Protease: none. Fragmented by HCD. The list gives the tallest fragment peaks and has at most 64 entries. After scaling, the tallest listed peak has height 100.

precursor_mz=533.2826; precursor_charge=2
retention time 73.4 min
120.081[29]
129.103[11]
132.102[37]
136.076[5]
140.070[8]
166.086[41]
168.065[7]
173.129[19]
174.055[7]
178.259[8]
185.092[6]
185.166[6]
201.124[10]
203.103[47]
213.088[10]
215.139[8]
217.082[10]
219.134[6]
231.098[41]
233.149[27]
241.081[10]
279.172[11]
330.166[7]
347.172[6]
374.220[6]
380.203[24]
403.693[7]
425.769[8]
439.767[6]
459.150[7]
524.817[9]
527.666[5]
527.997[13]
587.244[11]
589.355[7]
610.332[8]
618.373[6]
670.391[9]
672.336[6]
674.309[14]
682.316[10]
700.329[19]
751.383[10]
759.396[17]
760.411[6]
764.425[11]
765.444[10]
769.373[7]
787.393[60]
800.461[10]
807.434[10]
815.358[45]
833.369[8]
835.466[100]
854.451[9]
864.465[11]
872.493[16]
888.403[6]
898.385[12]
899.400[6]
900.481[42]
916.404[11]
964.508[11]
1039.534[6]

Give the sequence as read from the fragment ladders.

The neutral mass is 1064.551 Da for the 2+ precursor at m/z 533.2826.

Here is the y series, read from the C-terminus and starting from water plus a proton (19.018):
y1 166.086: +147.068 = F
y2 279.172: +113.086 = L/I
y 764.425: +485.253 = an unassigned stretch
y 835.466: +71.041 = A
y 964.508: +129.042 = E
Delta (MH+ - last y): 101.05 = T

b series, read from the N-terminus, starting from a proton (1.007):
b2 231.098: +230.091 = a gap consistent with E + T, or M + V
b 674.309: +443.211 = an unassigned stretch
b 787.393: +113.084 = L/I
b 900.481: +113.088 = L/I
(MH+ - H2O) less the final b ion: 147.07 = F

b 674.309 plus y 764.425 differs from the neutral mass plus two protons by 372.17 = possibly W + W

Together the steps give TEA<372.17>LLF, with each open stretch written as its mass. Mass does not tell L from I, so L stands for either.

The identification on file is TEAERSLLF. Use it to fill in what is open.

The gap of 372.17 is ERS, calculated 372.176.
Whole peptide: calculated 1064.550 Da, measured 1064.551.

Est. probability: 99%
Peak assignments:
  166.09 y1 +F
  279.17 y2 +L
  764.43 y6
  835.47 y7 +A
  964.51 y8 +E
  231.10 b2 +TE
  674.31 b6
  787.39 b7 +L
  900.48 b8 +L
  213.09 b2-H2O
  769.37 b7-H2O
  203.10 a2
  759.40 a7
  173.13 int SL-CO
  201.12 int SL
  120.08 imm(F)